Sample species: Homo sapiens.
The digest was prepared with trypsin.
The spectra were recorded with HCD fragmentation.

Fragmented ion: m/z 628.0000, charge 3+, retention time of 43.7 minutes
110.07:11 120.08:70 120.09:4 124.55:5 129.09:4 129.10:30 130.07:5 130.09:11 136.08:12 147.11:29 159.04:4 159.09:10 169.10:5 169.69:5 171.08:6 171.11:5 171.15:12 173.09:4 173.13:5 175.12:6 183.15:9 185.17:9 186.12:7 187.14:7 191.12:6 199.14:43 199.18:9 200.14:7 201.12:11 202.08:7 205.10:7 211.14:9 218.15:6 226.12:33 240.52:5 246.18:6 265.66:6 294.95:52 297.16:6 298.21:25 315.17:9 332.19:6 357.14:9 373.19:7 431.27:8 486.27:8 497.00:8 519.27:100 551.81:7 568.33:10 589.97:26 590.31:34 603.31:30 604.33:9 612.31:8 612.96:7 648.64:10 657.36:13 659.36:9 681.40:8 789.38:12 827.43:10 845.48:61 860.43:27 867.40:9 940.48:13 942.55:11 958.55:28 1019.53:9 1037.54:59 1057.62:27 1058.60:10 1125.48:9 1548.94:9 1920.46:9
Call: LPQFGISTPGSDLHVNAK isolated at M+1
Assignment confidence: likely
Competing matches: LPQ[+0.9840]FGISTPGSDLHVNAK - unlikely
Protein match: Neuroblast differentiation-associated protein AHNAK (AHNAK, Q09666); Precursor neutral mass: 1880.978 Da (M+1 peak)
Ion assignments under the best match: y1 at 147.11, y2 at 218.15, y3 at 332.19, y4 at 431.27, y5 at 568.33, y6 at 681.40, y9 at 940.48, y10 at 1037.54, y10²⁺ at 519.27, y17³⁺ at 589.97, b2 at 211.14, b4 at 486.27, y1-H2O at 129.10, y1-NH3 at 130.09, y2-H2O at 200.14, y2-NH3 at 201.12, y3-NH3 at 315.17, y10-H2O at 1019.53, b8-NH3 at 827.43, a2 at 183.15, internal PGSD at 357.14, internal PQF at 373.19, imm H at 110.07, imm F at 120.08, y17³⁺ iso1 at 590.31